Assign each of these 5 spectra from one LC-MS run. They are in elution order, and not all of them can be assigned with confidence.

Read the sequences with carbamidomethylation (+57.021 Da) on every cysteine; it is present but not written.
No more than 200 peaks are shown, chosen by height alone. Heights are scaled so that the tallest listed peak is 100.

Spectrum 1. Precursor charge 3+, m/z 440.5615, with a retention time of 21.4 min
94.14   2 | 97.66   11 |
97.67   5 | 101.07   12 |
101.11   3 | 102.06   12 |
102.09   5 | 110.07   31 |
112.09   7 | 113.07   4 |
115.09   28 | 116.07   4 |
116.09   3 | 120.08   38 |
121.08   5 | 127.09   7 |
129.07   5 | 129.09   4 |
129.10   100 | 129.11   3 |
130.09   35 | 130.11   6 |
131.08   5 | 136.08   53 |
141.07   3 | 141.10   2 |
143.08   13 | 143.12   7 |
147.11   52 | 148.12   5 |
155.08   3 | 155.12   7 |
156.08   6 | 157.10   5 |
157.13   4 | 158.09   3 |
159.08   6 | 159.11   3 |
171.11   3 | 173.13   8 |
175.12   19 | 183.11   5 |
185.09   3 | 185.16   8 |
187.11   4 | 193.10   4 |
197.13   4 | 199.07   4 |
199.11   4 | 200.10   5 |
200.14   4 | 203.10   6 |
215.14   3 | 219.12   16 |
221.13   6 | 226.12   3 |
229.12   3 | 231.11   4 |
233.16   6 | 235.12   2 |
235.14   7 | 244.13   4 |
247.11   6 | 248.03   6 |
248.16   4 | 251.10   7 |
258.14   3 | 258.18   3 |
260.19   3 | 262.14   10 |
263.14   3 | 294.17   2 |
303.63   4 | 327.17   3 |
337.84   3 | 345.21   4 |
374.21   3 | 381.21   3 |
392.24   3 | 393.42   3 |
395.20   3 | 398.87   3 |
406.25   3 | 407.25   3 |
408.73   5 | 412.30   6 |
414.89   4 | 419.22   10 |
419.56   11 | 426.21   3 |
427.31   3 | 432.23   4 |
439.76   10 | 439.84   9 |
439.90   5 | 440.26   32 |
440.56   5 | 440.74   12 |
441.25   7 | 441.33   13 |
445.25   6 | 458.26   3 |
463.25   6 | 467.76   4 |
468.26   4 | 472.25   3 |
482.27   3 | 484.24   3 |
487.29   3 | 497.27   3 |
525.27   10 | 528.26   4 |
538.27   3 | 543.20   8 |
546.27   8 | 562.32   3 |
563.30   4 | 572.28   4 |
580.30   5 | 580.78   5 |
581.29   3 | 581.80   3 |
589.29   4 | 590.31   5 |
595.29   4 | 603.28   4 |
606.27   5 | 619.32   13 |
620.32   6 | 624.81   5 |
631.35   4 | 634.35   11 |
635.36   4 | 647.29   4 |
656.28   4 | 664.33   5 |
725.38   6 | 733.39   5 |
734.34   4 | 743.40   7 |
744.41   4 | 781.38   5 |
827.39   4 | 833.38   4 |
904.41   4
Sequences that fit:
  AAQDGRVYNPTK (0.80)
Marked peaks:
ion	m/z
imm. Q	101.07
imm. K	101.11
imm. R-NH3	112.09
a2	115.09
y2-NH3(2+)	116.07
a2 13C	116.09
y1-H2O	129.10
y1-NH3	130.09
y1-H2O 13C	130.11
imm. Y	136.08
b2	143.08
y1	147.11
y1 13C	148.12
y4-H2O(2+)	221.13
y2	248.16
y3	345.21
p(3+)	440.56
y8(2+)	467.76
y8(2+) 13C	468.26
y9(2+)	525.27
y10-H2O(2+)	580.30
y10-NH3(2+)	580.78
y10(2+)	589.29
y11(2+)	624.81

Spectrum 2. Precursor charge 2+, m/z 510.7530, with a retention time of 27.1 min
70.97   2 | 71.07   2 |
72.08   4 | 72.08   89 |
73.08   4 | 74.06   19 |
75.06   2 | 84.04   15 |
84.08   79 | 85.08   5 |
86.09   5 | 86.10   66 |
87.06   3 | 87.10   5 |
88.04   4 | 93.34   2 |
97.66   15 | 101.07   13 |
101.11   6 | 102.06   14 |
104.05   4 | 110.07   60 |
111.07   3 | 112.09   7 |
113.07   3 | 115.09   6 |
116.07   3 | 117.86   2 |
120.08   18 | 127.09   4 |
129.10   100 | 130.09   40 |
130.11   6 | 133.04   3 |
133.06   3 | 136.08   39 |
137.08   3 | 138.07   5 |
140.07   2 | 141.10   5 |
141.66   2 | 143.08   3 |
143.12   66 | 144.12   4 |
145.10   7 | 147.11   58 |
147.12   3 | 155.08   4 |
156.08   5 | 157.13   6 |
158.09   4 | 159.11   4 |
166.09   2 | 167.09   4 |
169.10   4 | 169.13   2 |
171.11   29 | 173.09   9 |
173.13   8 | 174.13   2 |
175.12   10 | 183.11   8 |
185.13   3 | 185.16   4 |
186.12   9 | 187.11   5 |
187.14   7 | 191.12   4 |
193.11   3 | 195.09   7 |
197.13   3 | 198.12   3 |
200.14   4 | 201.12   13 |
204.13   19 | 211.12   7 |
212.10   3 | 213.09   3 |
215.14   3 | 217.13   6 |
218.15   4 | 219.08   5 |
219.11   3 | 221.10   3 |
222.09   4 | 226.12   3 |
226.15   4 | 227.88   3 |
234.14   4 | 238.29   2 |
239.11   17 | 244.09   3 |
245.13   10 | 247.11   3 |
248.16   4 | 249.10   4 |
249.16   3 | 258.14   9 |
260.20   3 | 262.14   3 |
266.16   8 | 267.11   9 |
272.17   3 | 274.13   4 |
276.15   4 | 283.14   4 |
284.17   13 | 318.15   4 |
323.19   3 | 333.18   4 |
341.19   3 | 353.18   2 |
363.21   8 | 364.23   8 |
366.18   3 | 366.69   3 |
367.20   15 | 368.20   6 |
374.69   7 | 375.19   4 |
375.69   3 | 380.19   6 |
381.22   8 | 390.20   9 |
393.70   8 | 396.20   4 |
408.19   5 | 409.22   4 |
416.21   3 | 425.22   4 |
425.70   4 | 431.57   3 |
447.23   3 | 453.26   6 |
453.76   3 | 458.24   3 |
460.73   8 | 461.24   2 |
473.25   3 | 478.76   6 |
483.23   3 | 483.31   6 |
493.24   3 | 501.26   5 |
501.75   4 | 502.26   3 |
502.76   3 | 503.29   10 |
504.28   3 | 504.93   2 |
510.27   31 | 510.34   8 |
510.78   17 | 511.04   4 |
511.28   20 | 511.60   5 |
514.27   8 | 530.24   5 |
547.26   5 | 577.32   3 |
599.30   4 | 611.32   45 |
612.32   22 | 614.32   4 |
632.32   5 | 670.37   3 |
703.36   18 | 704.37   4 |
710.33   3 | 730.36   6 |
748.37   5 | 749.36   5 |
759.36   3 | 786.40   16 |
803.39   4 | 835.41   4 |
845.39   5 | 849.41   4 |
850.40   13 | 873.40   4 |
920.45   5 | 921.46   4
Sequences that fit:
  AVM(+15.99)AELGGEK (0.95)
Marked peaks:
ion	m/z
imm. V	72.08
imm. V 13C	73.08
imm. E-H2O	84.04
imm. K-NH3	84.08
imm. K-NH3 13C	85.08
imm. L/I	86.10
imm. L/I 13C	87.10
imm. K	101.11
imm. E	102.06
imm. M	104.05
y1-H2O	129.10
y1-NH3	130.09
y1-H2O 13C	130.11
a2	143.12
a2 13C	144.12
y1	147.11
b2	171.11
internal GGE	244.09
y2-H2O	258.14
y2	276.15
b3	318.15
y3	333.18
y4	390.20
y8-CH4SO(2+)	393.70
y8(2+)	425.70
p-CH4SO(2+)	478.76
y5	503.29
y6-H2O	614.32
y6	632.32
y7	703.36
y7 13C	704.37
y8-CH4SO	786.40
y8	850.40
Probably mixed in: VATHPFYGK/2 at m/z 510.27, with y2 204.13, y3 367.20, b4 409.22, y5 611.32, y6 748.37, y8 920.45

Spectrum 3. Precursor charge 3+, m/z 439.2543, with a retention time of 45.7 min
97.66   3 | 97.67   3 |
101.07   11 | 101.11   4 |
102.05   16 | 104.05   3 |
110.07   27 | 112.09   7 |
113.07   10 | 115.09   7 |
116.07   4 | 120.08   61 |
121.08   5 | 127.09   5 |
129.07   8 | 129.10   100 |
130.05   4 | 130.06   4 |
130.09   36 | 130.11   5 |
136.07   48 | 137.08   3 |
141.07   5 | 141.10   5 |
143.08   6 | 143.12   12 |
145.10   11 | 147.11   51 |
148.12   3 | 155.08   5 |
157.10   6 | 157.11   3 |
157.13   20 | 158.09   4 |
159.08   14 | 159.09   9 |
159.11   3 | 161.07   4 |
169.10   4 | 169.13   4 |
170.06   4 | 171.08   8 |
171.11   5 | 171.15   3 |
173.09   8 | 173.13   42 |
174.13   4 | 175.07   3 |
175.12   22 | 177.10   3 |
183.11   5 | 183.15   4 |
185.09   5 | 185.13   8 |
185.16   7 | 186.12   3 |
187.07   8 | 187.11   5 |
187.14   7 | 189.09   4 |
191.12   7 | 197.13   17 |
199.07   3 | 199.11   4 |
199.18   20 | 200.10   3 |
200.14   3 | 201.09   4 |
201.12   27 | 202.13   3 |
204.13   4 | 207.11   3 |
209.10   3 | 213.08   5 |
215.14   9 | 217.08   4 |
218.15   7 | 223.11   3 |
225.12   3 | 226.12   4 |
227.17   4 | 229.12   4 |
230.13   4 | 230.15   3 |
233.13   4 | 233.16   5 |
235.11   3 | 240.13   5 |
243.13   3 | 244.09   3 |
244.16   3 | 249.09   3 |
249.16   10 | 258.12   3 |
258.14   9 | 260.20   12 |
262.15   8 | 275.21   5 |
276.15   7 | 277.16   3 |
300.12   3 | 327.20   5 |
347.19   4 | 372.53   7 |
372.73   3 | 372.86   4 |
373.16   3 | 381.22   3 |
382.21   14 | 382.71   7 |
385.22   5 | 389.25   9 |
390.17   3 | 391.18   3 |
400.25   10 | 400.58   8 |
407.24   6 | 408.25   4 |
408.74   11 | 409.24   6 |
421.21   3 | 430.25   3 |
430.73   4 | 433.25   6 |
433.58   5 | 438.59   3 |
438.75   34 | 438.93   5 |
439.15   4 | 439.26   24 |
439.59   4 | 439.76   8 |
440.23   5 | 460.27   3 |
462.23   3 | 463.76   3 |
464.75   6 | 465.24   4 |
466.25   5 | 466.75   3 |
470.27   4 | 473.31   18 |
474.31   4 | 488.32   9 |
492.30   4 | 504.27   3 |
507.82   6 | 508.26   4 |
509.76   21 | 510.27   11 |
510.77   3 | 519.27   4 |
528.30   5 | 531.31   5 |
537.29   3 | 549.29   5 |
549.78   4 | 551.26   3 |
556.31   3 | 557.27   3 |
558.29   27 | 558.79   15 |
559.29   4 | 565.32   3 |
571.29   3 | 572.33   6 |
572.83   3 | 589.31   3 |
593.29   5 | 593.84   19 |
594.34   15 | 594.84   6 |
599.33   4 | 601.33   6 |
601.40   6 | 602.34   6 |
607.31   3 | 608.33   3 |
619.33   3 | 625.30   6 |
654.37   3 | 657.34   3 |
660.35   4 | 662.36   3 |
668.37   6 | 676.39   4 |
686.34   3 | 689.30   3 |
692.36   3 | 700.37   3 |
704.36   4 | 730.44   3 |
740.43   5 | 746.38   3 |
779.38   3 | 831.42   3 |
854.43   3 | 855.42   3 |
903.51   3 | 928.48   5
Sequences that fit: no peptide assigned

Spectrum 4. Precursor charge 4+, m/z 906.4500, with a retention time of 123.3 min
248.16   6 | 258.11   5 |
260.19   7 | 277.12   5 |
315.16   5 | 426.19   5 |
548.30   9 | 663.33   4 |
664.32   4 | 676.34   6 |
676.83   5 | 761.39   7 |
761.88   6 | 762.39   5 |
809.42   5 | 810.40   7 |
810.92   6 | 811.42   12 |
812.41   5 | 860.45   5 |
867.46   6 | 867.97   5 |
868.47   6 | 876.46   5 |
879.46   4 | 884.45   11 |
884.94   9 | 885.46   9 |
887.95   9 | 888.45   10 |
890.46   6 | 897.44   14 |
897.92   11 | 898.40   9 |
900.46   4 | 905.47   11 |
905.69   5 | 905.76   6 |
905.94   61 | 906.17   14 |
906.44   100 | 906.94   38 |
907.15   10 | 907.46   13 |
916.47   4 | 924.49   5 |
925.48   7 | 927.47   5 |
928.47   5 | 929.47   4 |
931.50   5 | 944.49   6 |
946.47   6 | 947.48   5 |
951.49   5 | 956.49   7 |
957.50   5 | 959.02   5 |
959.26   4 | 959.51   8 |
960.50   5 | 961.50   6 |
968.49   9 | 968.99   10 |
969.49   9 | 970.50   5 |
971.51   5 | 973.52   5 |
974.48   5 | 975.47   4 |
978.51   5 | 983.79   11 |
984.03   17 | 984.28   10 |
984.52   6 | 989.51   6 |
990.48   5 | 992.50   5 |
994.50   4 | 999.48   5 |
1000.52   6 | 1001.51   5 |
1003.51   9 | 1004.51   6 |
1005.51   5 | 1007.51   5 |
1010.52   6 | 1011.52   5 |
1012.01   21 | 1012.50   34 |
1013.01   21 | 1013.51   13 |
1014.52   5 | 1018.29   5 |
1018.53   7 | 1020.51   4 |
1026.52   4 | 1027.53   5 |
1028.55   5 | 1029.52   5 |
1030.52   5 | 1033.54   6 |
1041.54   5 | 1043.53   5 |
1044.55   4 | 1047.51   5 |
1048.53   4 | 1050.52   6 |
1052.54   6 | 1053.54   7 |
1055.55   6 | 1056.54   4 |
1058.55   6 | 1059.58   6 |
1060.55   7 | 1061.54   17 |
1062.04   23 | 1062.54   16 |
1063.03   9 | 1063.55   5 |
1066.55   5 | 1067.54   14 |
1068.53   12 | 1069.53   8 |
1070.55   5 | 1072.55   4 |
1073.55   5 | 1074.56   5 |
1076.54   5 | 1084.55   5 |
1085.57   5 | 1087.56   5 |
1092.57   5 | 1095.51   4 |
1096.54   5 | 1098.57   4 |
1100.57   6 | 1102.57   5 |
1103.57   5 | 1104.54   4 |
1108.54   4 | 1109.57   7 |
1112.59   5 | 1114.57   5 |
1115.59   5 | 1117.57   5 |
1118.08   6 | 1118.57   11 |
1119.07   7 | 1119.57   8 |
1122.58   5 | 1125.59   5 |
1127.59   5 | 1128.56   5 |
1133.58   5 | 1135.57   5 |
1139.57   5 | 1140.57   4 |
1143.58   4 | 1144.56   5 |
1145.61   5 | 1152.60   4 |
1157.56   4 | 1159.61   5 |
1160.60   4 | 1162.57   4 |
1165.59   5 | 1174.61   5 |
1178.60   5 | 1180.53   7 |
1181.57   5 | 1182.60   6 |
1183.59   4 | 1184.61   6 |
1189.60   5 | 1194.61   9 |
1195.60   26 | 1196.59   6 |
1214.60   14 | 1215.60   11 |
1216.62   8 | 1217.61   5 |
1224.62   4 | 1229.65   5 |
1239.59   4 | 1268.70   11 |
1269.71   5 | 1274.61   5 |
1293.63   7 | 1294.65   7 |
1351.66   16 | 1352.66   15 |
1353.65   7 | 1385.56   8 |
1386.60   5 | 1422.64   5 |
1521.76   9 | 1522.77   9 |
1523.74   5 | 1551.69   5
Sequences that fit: not identified

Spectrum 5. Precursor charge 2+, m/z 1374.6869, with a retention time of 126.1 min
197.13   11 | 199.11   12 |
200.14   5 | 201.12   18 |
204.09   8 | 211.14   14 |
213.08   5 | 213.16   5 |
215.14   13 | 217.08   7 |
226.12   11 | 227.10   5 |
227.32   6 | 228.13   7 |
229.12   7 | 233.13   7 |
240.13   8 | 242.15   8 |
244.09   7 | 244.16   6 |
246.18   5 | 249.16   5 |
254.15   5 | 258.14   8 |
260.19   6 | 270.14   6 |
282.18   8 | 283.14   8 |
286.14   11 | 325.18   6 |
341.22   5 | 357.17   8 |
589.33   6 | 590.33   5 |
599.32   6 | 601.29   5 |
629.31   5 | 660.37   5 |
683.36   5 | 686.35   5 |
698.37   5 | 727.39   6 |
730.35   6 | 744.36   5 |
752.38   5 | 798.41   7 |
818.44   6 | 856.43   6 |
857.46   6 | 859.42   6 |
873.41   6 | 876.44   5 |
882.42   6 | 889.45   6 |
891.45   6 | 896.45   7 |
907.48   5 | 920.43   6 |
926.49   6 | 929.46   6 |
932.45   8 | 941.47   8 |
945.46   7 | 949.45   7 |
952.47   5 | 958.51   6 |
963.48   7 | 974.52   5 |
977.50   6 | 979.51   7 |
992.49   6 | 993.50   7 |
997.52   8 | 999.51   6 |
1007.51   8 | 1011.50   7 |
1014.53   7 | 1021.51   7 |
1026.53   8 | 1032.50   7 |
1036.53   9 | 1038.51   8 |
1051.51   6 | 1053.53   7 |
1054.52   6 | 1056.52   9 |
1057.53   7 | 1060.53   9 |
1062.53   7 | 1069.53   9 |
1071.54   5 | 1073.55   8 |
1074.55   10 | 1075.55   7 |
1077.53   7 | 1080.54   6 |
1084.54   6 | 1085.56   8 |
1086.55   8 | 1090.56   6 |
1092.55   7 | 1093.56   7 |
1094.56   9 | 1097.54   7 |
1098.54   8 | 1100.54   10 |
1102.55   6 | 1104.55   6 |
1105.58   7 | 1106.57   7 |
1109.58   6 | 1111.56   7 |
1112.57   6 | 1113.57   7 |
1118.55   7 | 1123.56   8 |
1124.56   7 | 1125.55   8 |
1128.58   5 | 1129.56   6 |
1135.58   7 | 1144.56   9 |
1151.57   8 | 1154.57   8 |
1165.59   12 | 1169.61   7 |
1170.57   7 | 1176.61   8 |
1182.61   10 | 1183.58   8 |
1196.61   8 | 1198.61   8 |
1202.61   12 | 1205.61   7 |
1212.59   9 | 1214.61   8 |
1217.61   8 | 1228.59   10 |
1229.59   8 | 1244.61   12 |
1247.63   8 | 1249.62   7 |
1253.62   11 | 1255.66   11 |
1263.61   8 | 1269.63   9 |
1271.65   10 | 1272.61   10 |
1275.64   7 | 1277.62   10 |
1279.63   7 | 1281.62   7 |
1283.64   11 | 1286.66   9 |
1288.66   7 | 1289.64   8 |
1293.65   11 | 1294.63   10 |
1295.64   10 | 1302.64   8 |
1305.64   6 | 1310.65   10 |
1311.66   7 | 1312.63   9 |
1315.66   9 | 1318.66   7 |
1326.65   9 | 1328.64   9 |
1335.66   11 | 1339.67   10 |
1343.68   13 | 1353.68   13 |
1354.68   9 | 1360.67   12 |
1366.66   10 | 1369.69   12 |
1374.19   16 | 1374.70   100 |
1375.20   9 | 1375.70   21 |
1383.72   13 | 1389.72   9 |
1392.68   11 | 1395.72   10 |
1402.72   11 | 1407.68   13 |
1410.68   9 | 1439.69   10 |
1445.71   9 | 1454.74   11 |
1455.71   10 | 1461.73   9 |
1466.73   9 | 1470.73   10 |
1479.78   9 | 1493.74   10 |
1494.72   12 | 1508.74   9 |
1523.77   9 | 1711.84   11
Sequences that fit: unknown

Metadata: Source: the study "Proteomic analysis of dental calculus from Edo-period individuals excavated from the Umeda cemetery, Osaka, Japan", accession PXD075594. Experimental condition: organism: Homo sapiens; material: dental calculus (archaeological). Peptides were produced with trypsin as the protease. Measured on Q Exactive Plus (HCD).